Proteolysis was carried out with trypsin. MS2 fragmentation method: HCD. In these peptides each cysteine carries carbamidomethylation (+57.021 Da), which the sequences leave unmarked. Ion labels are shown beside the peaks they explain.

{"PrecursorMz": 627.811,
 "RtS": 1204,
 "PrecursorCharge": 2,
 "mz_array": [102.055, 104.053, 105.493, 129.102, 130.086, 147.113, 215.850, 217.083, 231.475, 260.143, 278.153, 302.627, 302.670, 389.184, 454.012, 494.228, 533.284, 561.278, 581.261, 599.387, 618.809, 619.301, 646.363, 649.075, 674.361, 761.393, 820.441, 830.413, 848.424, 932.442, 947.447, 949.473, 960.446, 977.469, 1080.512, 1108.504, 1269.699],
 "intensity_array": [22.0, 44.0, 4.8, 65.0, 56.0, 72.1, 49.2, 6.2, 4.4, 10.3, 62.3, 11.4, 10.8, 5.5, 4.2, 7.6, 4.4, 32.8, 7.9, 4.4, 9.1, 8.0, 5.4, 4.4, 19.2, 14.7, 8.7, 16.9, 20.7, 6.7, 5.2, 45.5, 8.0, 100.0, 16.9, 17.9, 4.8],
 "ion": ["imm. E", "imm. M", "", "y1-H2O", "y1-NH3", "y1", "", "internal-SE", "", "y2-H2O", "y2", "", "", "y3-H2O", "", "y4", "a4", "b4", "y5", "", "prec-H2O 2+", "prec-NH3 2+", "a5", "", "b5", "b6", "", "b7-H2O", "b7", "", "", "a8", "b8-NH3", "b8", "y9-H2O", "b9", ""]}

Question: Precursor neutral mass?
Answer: A neutral mass of 1253.607 Da follows from (m/z − 1.00728) × 2.

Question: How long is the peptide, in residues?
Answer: 10 residues long.

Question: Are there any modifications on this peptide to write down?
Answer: No, there is none to report.

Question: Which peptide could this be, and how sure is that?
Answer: RFQEISSEMK (confidence 99%)

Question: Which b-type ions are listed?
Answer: b4, b5, b6, b7, b8 and b9.

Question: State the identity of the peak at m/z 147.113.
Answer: That peak, m/z 147.113, is y1: the last residue (K), charge 1+.

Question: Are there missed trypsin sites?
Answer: 1 missed: after R1.